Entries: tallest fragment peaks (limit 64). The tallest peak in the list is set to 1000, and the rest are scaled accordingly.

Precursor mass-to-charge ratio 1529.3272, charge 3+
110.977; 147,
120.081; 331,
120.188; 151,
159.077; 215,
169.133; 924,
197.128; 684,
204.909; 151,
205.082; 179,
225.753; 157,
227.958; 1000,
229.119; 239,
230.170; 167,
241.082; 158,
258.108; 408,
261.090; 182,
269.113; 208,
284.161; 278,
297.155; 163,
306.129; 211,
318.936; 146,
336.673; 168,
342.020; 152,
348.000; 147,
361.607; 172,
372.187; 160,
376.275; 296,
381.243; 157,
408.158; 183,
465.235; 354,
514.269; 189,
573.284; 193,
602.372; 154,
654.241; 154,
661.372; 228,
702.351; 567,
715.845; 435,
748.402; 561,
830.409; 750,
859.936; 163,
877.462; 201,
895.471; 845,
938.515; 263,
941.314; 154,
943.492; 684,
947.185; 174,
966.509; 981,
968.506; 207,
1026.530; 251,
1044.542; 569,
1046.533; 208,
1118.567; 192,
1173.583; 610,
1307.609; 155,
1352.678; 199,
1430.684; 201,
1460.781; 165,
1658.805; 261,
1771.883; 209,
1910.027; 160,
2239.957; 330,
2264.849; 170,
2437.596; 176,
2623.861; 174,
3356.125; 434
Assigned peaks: y2 = 205.082; y3 = 306.129; b4 = 702.351; b5 = 830.409; b6 = 943.492; b7 = 1044.542; b8 = 1173.583; b10 = 1430.684; b12 = 1658.805; b13 = 1771.883; b7-H2O = 1026.530; internal EFM = 408.158; immonium F = 120.081; cleaved tag = 230.170
First choice: [TMT6plex]-ELDDQLTEQELDIMIEEIDSDGSGTVDFDEFMEMMTGE (90%)
Modifications: a TMT 6/10/11-plex tag on the N-terminus
Calculated mass: 4584.9630 Da
Precursor error: -0.7 ppm
Backbone bonds with an ion: 10 of 37
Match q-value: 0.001

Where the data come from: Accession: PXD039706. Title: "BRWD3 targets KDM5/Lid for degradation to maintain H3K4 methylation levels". The specimen is from Drosophila melanogaster. Digestion was done with trypsin. Data were collected with HCD fragmentation on Orbitrap Fusion.